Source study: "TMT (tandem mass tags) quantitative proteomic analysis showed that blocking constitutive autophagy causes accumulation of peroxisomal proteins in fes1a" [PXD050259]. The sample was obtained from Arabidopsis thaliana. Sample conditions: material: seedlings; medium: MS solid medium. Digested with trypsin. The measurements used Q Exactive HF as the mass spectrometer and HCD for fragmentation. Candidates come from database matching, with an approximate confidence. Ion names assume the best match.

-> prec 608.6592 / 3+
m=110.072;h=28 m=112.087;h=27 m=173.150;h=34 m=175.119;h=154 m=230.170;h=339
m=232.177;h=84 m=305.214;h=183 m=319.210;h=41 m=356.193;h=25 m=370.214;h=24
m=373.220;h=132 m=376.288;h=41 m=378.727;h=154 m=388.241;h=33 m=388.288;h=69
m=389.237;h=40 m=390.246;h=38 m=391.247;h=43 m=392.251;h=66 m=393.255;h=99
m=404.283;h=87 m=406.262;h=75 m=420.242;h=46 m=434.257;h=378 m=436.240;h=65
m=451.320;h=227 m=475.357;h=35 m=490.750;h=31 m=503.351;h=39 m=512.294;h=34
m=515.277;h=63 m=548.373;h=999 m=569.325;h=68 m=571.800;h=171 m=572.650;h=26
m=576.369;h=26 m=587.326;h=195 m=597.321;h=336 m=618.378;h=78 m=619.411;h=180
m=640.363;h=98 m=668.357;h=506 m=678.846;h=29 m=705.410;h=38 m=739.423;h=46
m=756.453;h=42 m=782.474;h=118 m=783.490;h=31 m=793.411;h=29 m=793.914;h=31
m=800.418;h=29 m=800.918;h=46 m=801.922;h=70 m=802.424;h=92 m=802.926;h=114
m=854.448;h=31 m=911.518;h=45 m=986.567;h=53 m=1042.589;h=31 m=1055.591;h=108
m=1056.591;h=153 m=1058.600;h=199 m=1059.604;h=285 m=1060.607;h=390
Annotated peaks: [(112.087, "imm R-NH3"), (175.119, "y1"), (305.214, "whole tag"), (356.193, "y3-NH3"), (370.214, "y6-NH3(2+)"), (373.220, "y3"), (376.288, "a1"), (378.727, "y6(2+)"), (404.283, "b1"), (436.240, "y7(2+)"), (475.357, "a2"), (503.351, "b2"), (512.294, "y4-NH3"), (587.326, "precursor-CH4SO(3+)"), (618.378, "b3"), (705.410, "b4"), (739.423, "y6-NH3"), (756.453, "y6"), (854.448, "y7-NH3")]
Candidates, best first: {"[+304.2071]-VVDSM[+15.9949]TDNLRPTR": 0.90}
Formula: C69[13C]7H131N21[15N]2O26S; Calculated monoisotopic mass: 1822.9532 Da; Mass error: +1.4 ppm; Explained intensity: 19%; Cleavages seen: 8 of 12; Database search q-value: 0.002; Precursor neutral mass: 1822.956 Da; Stretches of unproven order: M5-T6, N8-R10, P11-T12